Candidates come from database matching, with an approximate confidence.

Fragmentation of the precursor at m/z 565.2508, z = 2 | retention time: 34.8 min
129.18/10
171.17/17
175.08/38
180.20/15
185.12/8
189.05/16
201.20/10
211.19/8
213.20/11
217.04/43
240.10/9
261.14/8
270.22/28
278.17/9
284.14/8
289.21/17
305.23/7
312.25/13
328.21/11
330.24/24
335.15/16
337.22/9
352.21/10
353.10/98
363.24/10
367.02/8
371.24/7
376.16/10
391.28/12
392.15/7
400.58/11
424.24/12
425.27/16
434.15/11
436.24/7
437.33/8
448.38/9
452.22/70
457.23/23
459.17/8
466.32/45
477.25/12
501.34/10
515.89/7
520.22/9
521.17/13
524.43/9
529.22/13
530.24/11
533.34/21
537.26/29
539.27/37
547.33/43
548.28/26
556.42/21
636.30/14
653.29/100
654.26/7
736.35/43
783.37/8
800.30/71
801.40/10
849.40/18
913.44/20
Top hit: TDIM(+15.99)NSYNR (99%)
Formula: C45H72N14O18S
Calculated mass: 1128.4870 Da
Explained intensity: 46%
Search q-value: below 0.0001
Source protein: Putative virion structural protein 8 (SPN3US_0081, G5DEH4)
Residues: 541-549
Organism: Salmonella phage
Observed mass: 1128.487 Da
Fragment ions:
653.29  y5
800.30  y6
452.22  y3
217.04  b2
175.08  y1
539.27  y4
270.22  y4^2
330.24  b3
457.23  y7^2
556.42  precursor-H2O^2
913.44  y7
289.21  y2
189.05  a2
636.30  y5-NH3
312.25  b3-H2O
477.25  b4
434.15  y3-H2O
801.40  y6 isotope
459.17  b4-H2O
654.26  y5 isotope

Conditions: Organism of origin: Salmonella phage SPN3US. Conditions of this sample: material: cells; medium: M9CA medium with glucose. Digestion protease: trypsin. Mass spectrometer: Orbitrap Fusion Lumos. Fragment tolerance: 0.5 m/z.